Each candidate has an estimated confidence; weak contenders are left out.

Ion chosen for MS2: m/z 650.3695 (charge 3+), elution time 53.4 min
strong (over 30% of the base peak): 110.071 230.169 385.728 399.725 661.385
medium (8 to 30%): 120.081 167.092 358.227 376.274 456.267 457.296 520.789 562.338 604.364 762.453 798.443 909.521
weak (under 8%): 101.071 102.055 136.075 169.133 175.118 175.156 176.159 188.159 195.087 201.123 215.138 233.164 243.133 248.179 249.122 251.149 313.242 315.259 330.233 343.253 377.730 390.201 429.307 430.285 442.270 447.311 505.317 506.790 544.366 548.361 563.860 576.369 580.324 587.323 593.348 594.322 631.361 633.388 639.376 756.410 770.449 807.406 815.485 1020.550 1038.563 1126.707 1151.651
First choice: [+229.1629]-QVFGHLEFLSGEK[+229.1629] (prob. 99%)
Error: +2.2 ppm
Protein: Lysine-rich nucleolar protein 1 (KNOP1, Q1ED39)
Taxon: Homo sapiens
Precursor neutral mass: 1948.087 Da
Stretches of unproven order: L9-S10
What each peak is: 110.071 = imm. H; 661.385 = b4; 399.725 = b5++; 230.169 = intact tag; 520.789 = b7++; 376.274 = y1; 562.338 = y3; 798.443 = b5; 762.453 = y5; 604.364 = b3; 456.267 = b6++; 120.081 = imm. F; 457.296 = b2; 358.227 = b1; 909.521 = y6; 167.092 = int GH-CO; 770.449 = a5; 1038.563 = y7; 243.133 = int LE; 505.317 = y2; 594.322 = b8++; 330.233 = a1; 631.361 = y4-H2O; 215.138 = int LE-CO; 576.369 = a3; 251.149 = int HL; 102.055 = imm. E; 1151.651 = y8; 1020.550 = y7-H2O; 390.201 = int LEF; 101.071 = imm. Q; 633.388 = a4; 201.123 = int LS; 195.087 = int GH

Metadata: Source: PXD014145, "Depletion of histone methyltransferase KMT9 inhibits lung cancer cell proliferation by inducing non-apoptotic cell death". The sample was taken from Homo sapiens. Cells lysed in RapiGest/HEPES, reduced (DTT), alkylated (iodoacetamide), two-step trypsin digestion, iST desalting, TMT-10plex labelling, high-pH reversed-phase fractionation; nanoLC C18 on Q Exactive Plus, DDA top-10. Sample conditions: strain: A549; material: cells; time: 3 days after transfection; medium: DMEM with 10% fetal calf serum; mixed conditions: siControl and siKMT9alpha knock-down, 4 replicates each. Protease: trypsin. Fragment ions were generated by HCD.